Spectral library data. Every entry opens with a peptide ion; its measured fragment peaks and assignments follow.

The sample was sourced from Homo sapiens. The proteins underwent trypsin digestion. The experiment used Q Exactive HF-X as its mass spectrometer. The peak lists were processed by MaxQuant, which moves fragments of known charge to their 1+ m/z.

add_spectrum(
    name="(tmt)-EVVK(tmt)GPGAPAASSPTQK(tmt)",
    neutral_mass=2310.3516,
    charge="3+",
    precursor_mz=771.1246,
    masses=[2311.361,1196.741,238.082,1168.746,2156.238,230.170,702.436,376.276,1115.626,1125.704,2153.235,1364.830,1435.868,210.087,463.307,351.166,914.607,175.119,876.500,516.241,1522.902,674.441,110.071,789.467,1591.923,971.629,1609.934,1540.740,359.212,480.209,671.404,1190.630,786.430,947.537,1754.011,557.351,600.366,1336.835,458.281,489.361,1060.586,1025.394,1854.085,1397.758,284.088,504.335,1953.147,1303.718,2293.332,399.115,1020.588,1504.891,2082.198,470.151,558.317,1098.648,605.383,914.531,765.121,169.097,609.252,753.385,419.156,351.721,931.539,1340.738,1018.574,852.467,136.076,514.308,331.218,457.766,804.484,803.484,1042.619,791.472,647.400,240.134,2003.124,246.156,220.072,447.151,173.149,1070.116,1019.651,159.076,915.523,309.155,158.092,184.097,747.956,290.146,178.053,544.306,176.159,155.126,355.124,1496.756,258.109,247.129],
    heights=[100,39,30,29,26,24,22,20,17,15,14,14,12,10,10,9,9,8,8,8,7,7,7,7,7,7,7,6,6,6,6,6,6,6,6,5,5,5,5,5,4,4,4,4,4,4,4,4,4,4,4,4,3,3,3,3,3,3,3,3,3,3,3,2,2,2,2,2,2,2,2,2,2,2,2,2,2,2,2,2,2,2,2,2,2,2,2,1,1,1,1,1,1,1,1,1,1,1,1,1],
    assignment=["prec+","b8+","","a8+","","tag ion","y4+","y1+","y9+","b7+","","b10+","b11+","","","","b4+","","y6+","","b12+","","","y5+","b13-H2O+","b5+","b13+","","b1+","","","","","y7+","","b3+","","a10+","b2+","","","","y15+","y13+","","y2+","y16+","","","","","b12-H2O+","","","y9++","","y3+","","prec-H2O+++","","","","","y4++","","y12+","y8+","","","","a1+","","","","","","b9++","int. APA","","","","","","","","","","","","","","","","","","","","","",""]
)
Estimated confidence: 0.99

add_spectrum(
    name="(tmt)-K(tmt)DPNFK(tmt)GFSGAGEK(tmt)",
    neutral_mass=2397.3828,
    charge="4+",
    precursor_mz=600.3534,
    masses=[702.454,1800.079,2398.390,2242.267,1696.943,1642.955,230.170,376.275,630.470,1401.941,1540.816,2086.141,823.986,1782.061,2225.253,777.430,547.337,981.520,562.339,175.119,110.071,2090.149,690.399,213.849,120.081,505.318,544.328,1625.939,136.076,1264.752,559.432,282.145,1245.814,345.197,1593.973,248.180,467.984,515.302,2380.372,618.405,1708.999,2082.142,679.417,1455.887,2169.230,1032.623,786.465,1621.970,173.150,232.140,1338.780,300.155,1438.855,351.229,367.270,188.160,924.500,806.425,294.217,1474.897,1766.029,733.533,2023.117,546.329,1800.910,803.948,913.550,444.265,102.055,195.087,1599.885,846.483,1486.850,176.160,156.123,1678.936,657.466,572.361,751.008,330.270,101.071,1484.830,169.134,1766.015,487.308,2040.129,770.413,643.897,678.368,157.133,212.103,716.429,471.313,159.133,226.118,668.372,201.087,1259.750,501.006,167.093],
    heights=[100,95,74,53,46,39,39,17,15,13,10,10,9,9,9,8,7,7,7,6,6,6,5,5,5,5,5,5,4,4,4,4,4,4,4,4,4,4,3,3,3,3,3,3,3,3,3,3,3,3,3,3,3,3,3,2,2,2,2,2,2,2,2,2,2,2,2,2,2,2,2,2,2,2,2,2,2,2,2,2,2,2,2,1,1,1,1,1,1,1,1,1,1,1,1,1,1,1,1,1],
    assignment=["b2+","","prec+","","y12+","","tag ion","y1+","","","","","","","","y6+","","y8+","y3+","","","","y5+","","Imm-F","y2+","y3-H2O+","","","","a1+","","","","a8+","","","","","","b9+","","","","","","","b8+","","","y9+","","","","","","y7+","","b1++","b7+","","","b13+","","","","b4+","","Imm-E","","y11+","b9-NH3++","","","","y12-H2O+","","","","","","","","b10+","y2-H2O+","","","","","","","int. PNFK(tmt)","","","","","","","",""]
)
Estimated confidence: 0.99